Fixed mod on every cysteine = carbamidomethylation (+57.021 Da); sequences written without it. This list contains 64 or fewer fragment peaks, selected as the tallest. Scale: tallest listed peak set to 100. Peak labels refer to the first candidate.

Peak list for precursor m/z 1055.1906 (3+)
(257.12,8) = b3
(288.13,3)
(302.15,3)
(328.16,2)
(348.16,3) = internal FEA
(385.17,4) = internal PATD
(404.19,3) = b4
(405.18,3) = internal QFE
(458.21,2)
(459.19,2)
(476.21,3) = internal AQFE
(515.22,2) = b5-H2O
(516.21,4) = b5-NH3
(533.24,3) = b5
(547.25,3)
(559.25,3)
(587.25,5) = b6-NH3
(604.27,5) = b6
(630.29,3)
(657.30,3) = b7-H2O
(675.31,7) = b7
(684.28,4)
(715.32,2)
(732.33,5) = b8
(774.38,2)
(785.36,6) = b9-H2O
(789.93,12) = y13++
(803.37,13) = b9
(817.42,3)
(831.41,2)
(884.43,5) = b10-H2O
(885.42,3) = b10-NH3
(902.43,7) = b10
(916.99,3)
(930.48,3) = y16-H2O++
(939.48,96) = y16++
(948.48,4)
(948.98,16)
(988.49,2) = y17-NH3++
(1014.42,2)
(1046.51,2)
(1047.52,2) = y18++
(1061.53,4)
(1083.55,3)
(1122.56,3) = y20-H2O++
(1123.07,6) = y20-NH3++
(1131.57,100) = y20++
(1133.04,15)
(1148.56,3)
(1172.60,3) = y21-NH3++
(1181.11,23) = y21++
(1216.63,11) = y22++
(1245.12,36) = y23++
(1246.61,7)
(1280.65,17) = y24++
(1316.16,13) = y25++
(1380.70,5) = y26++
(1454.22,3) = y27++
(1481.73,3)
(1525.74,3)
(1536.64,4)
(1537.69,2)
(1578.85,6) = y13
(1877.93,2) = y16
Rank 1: GAQFEAAGAVPATDPSDSEEYAIVLETLRR
Reliability: 0.90
PTMs: none
Calculated mass: 3162.5469 Da
Mass error: +1.0 ppm
Matched intensity: 80%
Bonds covered: 11 of 29
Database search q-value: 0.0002
Protein's organism: Frankia alni

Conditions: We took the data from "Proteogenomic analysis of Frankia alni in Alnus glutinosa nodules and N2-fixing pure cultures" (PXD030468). The material is from Frankia alni. Experimental condition: strain: ACN14a. Enzyme used for proteolysis: trypsin. MS/MS acquired on Q Exactive HF.